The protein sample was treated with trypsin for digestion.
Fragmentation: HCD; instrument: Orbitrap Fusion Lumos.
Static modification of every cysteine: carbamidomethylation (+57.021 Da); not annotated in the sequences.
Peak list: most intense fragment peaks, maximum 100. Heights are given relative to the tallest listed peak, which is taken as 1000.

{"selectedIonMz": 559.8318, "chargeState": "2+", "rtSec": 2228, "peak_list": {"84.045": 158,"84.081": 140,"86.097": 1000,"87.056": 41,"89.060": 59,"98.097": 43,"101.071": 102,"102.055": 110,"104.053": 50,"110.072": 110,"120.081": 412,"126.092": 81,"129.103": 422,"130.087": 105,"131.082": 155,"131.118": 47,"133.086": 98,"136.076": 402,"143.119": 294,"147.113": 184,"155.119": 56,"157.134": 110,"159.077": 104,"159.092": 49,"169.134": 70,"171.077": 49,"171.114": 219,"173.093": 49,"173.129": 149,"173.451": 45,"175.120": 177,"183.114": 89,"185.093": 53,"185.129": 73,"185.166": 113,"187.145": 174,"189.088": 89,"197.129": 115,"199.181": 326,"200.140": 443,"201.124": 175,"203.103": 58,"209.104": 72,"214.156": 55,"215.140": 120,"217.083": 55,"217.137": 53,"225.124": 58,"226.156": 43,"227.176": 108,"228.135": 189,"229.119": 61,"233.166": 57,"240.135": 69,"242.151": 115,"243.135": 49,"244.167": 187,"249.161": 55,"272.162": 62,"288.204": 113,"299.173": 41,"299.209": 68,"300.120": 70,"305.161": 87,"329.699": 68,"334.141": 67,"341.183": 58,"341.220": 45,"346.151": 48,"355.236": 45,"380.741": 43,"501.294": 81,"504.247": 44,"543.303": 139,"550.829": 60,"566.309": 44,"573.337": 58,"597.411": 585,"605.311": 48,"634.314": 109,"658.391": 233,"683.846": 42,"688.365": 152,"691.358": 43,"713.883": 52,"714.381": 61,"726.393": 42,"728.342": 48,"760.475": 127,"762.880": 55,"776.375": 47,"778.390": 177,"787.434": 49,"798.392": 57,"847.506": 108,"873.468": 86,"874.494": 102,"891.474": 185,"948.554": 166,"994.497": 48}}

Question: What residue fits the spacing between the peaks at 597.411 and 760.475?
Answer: Gap: 163.064 | Match: tyrosine (Y) | Residue mass: 163.063

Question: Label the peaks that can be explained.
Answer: 86.097 -> imm L/I, 136.076 -> imm Y, 143.119 -> a2, 171.114 -> b2, 175.120 -> y1, 244.167 -> a3, 272.162 -> b3, 288.204 -> y2, 299.209 -> y5^2, 341.183 -> b4-H2O, 380.741 -> y6^2, 501.294 -> y9-H2O^2, 504.247 -> b5-H2O, 550.829 -> precursor-H2O^2, 597.411 -> y5, 760.475 -> y6, 847.506 -> y7, 948.554 -> y8

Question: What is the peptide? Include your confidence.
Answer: VATSYPVILR, probability 99%